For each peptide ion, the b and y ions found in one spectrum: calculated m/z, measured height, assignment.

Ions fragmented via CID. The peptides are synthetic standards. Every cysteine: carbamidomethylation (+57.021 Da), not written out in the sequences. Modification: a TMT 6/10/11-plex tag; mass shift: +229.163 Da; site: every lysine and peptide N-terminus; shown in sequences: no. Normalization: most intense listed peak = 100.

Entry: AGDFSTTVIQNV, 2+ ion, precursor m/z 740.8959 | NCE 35
1) 232.129 ... 7 <y2>
2) 358.229 ... 1 <b2>
3) 360.188 ... 20 <y3>
4) 473.256 ... 32 <b3>
5) 572.340 ... 7 <y5>
6) 620.324 ... 8 <b4>
7) 673.388 ... 22 <y6>
8) 707.356 ... 8 <b5>
9) 774.436 ... 4 <y7>
10) 808.404 ... 9 <b6>
11) 861.468 ... 4 <y8>
12) 909.452 ... 12 <b7>
13) 1008.536 ... 100 <y9>
14) 1121.604 ... 81 <b9>
15) 1123.563 ... 3 <y10>
16) 1249.663 ... 35 <b10>

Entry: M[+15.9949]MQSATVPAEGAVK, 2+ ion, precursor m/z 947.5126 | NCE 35
1) 376.276 ... 16 <y1>
2) 475.344 ... 5 <y2>
3) 603.403 ... 16 <y4>
4) 794.374 ... 5 <b5>
5) 895.422 ... 11 <b6>
6) 900.535 ... 100 <y7>
7) 994.490 ... 32 <b7>
8) 999.604 ... 11 <y8>
9) 1100.651 ... 11 <y9>
10) 1171.688 ... 11 <y10>
11) 1258.720 ... 11 <y11>
12) 1291.622 ... 5 <b10>
13) 1518.749 ... 5 <b13>

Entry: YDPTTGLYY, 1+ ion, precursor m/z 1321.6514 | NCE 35
1) 393.234 ... 5 <b1>
2) 508.260 ... 59 <b2>
3) 605.313 ... 2 <b3>
4) 706.361 ... 6 <b4>
5) 807.409 ... 7 <b5>
6) 814.398 ... 11 <y7>
7) 864.430 ... 20 <b6>
8) 929.425 ... 2 <y8>
9) 977.514 ... 48 <b7>
10) 1140.578 ... 100 <b8>

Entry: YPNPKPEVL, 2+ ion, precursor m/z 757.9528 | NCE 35
1) 231.170 ... 2 <y2>
2) 393.234 ... 64 <b1>
3) 456.292 ... 2 <y6^2+>
4) 457.266 ... 5 <y4>
5) 490.286 ... 2 <b2>
6) 529.824 ... 59 <b5^2+>
7) 561.840 ... 8 <y8^2+>
8) 578.350 ... 2 <b6^2+>
9) 604.329 ... 18 <b3>
10) 642.871 ... 80 <b7^2+>
11) 692.405 ... 62 <b8^2+>
12) 701.382 ... 23 <b4>
13) 814.524 ... 2 <y5>
14) 911.576 ... 33 <y6>
15) 1025.619 ... 4 <y7>
16) 1058.640 ... 10 <b5>
17) 1122.672 ... 100 <y8>

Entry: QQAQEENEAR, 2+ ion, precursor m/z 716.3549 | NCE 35
1) 246.156 ... 15 <y2>
2) 358.229 ... 15 <b1>
3) 375.199 ... 3 <y3>
4) 473.715 ... 2 <y8^2+>
5) 486.287 ... 12 <b2>
6) 489.242 ... 14 <y4>
7) 537.744 ... 1 <y9^2+>
8) 557.324 ... 8 <b3>
9) 618.284 ... 16 <y5>
10) 685.383 ... 100 <b4>
11) 747.327 ... 3 <y6>
12) 814.426 ... 26 <b5>
13) 875.385 ... 5 <y7>
14) 943.468 ... 24 <b6>
15) 946.422 ... 14 <y8>
16) 1057.511 ... 15 <b7>
17) 1074.481 ... 11 <y9>
18) 1186.554 ... 33 <b8>
19) 1257.591 ... 8 <b9>

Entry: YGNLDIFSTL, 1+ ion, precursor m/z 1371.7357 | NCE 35
1) 393.234 ... 1 <b1>
2) 450.255 ... 4 <b2>
3) 467.250 ... 1 <y4>
4) 564.298 ... 13 <b3>
5) 677.382 ... 11 <b4>
6) 695.361 ... 5 <y6>
7) 792.409 ... 100 <b5>
8) 905.493 ... 37 <b6>
9) 979.509 ... 2 <y9>
10) 1052.561 ... 26 <b7>
11) 1139.593 ... 11 <b8>
12) 1240.641 ... 18 <b9>

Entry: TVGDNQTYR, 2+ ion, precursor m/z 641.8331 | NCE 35
1) 331.218 ... 8 <b1>
2) 338.182 ... 4 <y2>
3) 398.683 ... 1 <y6^2+>
4) 430.286 ... 9 <b2>
5) 439.230 ... 2 <y3>
6) 487.308 ... 4 <b3>
7) 567.289 ... 4 <y4>
8) 602.335 ... 100 <b4>
9) 681.331 ... 91 <y5>
10) 716.378 ... 6 <b5>
11) 796.358 ... 2 <y6>
12) 844.436 ... 10 <b6>
13) 853.380 ... 10 <y7>
14) 945.484 ... 8 <b7>
15) 952.448 ... 9 <y8>
16) 1108.547 ... 8 <b8>